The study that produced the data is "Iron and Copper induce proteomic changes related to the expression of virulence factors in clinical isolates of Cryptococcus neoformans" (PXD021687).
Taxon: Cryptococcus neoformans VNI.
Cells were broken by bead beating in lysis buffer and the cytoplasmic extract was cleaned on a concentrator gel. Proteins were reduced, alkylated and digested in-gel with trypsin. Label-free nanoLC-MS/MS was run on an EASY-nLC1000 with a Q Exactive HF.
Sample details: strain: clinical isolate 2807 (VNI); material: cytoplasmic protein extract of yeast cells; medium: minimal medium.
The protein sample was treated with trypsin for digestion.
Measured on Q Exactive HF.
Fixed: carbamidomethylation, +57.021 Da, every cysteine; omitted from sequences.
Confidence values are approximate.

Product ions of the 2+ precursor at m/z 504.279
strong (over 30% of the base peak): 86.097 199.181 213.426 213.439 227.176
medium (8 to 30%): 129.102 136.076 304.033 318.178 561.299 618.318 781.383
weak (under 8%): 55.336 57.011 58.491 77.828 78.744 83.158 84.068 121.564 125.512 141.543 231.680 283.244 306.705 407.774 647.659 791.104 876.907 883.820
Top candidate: IIYGGSVNGK 90%
Formula: C45H74N12O14; Calculated mass: 1006.5447 Da; Cleavages seen: 4 of 9; From protein: Triosephosphate isomerase (CNAG_02035, J9VT31); Measured neutral mass: 1006.543 Da; Order not shown by the fragments: G5-V7, N8-K10
Fragment annotation: 86.097 (L/I immonium) | 129.102 (y1-H2O) | 136.076 (Y immonium) | 199.181 (a2) | 227.176 (b2) | 318.178 (y3) | 561.299 (y6) | 618.318 (y7) | 781.383 (y8)